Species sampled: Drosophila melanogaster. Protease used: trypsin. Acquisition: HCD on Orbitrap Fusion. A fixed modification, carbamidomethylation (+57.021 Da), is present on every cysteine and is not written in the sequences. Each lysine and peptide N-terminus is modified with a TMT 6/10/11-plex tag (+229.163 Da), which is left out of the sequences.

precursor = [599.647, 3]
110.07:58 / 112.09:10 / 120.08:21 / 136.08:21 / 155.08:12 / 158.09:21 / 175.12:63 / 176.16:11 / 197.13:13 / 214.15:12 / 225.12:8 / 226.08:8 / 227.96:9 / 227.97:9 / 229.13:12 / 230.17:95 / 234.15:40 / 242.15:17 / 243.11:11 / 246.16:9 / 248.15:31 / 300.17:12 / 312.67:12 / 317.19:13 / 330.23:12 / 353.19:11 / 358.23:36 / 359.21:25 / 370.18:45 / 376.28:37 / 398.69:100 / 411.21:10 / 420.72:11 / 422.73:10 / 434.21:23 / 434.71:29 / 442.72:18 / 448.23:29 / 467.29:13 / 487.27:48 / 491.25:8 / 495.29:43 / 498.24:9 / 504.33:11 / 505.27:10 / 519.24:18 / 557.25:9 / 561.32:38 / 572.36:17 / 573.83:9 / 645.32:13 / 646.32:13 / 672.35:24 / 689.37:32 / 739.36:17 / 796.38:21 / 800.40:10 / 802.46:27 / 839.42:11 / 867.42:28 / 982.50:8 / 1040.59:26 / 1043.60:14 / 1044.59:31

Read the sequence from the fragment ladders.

At charge 3+, a precursor m/z of 599.647 gives a neutral mass of 1795.919 Da.

Starting from water plus a proton (19.018), the y series reads from the C-terminus:
y1 175.12: +156.10 = R
y2 246.16: +71.04 = A
y3 317.19: +71.03 = A
y4 448.23: +131.04 = M
y5 561.32: +113.09 = L/I
y6 689.37: +128.05 = Q
y7 802.46: +113.09 = L/I
Difference between MH+ and the last y ion: 994.47 = a gap, not read here

Reading the b ions from the N-terminus, with a proton (1.007) as the start:
b1 358.23: +357.22 = Q with the terminal +229.16
b2 495.29: +137.06 = H
b4 739.36: +244.07 = a gap, perhaps D + E, or M(+15.99) + P
b5 796.38: +57.02 = G
b6 867.42: +71.04 = A

Given the precursor mass, the b ion at 867.42 and the y ion at 802.46 break bonds that are 128.05 apart: Q

What the steps support is QH[gap 244.07]GAQLQLMAAR; they leave the rest open. Any L could be I.

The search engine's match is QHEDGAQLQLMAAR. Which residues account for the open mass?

The gap of 244.07 is ED, calculated 244.070.
The peptide's calculated mass is 1795.920 Da.

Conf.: 99%
Peak annotations: 110.07 Imm-H; 112.09 Imm-R-NH3; 158.09 y1-NH3; 175.12 y1; 214.15 QL-CO internal; 229.13 y2-NH3; 230.17 cleaved tag; 242.15 QL internal; 246.16 y2; 248.15 b2++; 300.17 y3-NH3; 312.67 b3++; 317.19 y3; 330.23 a1; 358.23 b1; 370.18 b4++; 398.69 b5++; 434.21 b6++; 448.23 y4; 467.29 a2; 495.29 b2; 498.24 b7++; 561.32 y5; 672.35 y6-NH3; 689.37 y6; 739.36 b4; 796.38 b5; 802.46 y7; 839.42 a6; 867.42 b6